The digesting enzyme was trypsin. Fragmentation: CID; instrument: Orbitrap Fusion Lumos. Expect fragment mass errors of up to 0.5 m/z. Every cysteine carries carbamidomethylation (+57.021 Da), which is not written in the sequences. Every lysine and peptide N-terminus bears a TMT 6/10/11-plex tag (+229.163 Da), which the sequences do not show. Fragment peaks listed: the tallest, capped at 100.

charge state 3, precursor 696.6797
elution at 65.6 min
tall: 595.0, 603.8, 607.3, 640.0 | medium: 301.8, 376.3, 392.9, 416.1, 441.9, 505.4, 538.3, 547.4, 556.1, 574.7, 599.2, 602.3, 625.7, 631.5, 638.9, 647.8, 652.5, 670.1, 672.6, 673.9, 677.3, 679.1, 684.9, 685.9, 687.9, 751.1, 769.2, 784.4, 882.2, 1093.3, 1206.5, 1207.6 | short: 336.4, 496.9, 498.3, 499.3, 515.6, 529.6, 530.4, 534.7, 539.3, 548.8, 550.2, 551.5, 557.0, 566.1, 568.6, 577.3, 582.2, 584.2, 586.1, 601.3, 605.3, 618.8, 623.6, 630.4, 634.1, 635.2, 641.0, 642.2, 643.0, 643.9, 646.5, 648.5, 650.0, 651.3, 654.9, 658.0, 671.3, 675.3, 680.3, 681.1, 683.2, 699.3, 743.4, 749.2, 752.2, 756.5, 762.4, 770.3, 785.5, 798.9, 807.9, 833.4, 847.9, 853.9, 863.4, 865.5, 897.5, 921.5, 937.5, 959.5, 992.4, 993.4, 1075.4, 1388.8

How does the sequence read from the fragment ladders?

Neutral precursor mass: 2087.017 Da, from m/z 696.6797 at charge 3+.

y ions in order from the C-terminus, measured from water plus a proton (19.018):
y1 376.3: +357.3 = K(+229.16)
y2 505.4: +129.1 = E
y3 602.3: +96.9 = P
y 769.2: +166.9 = an open gap
y 882.2: +113.0 = L/I
Delta mass, final y ion to intact peptide (MH+): 1205.8 = an open gap

Here is the b series, read from the N-terminus and starting from a proton (1.007):
b 577.3: +576.3 = an open gap
b 749.2: +171.9 = a gap, perhaps A + T, or D + G
b 863.4: +114.2 = N
b 992.4: +129.0 = E
b 1093.3: +100.9 = T
b 1206.5: +113.2 = L/I

That gives <576.3><171.9>NETLL<166.9>PEK; these steps do not settle the rest. Each L may be isoleucine.

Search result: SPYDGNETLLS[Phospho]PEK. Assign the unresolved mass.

Gap 576.3 -> [TMT6plex]-SPY (576.311)
Gap 171.9 -> DG (172.048)
Gap 166.9 -> S[Phospho] (166.998)
Calculated mass 2087.023 Da; observed 2087.017 Da.

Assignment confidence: 99%
Fragment ions:
* 376.3 = y1
* 505.4 = y2
* 602.3 = y3
* 301.8 = y3^2
* 769.2 = y4
* 882.2 = y5
* 441.9 = y5^2
* 548.8 = y7^2
* 670.1 = y9^2
* 756.5 = y11^2
* 577.3 = b3
* 749.2 = b5
* 863.4 = b6
* 992.4 = b7
* 496.9 = b7^2
* 1093.3 = b8
* 547.4 = b8^2
* 1206.5 = b9
* 603.8 = b9^2
* 336.4 = y4-H3PO4^2
* 784.4 = y5-H3PO4
* 392.9 = y5-H3PO4^2
* 897.5 = y6-H3PO4
* 650.0 = y10-H3PO4^2
* 1075.4 = b8-H2O
* 538.3 = b8-H2O^2
* 595.0 = b9-H2O^2
* 743.4 = b12-H3PO4^2
* 807.9 = b13-H3PO4^2
* 770.3 = y4+i
* 785.5 = y5-H3PO4+i
* 993.4 = b7+i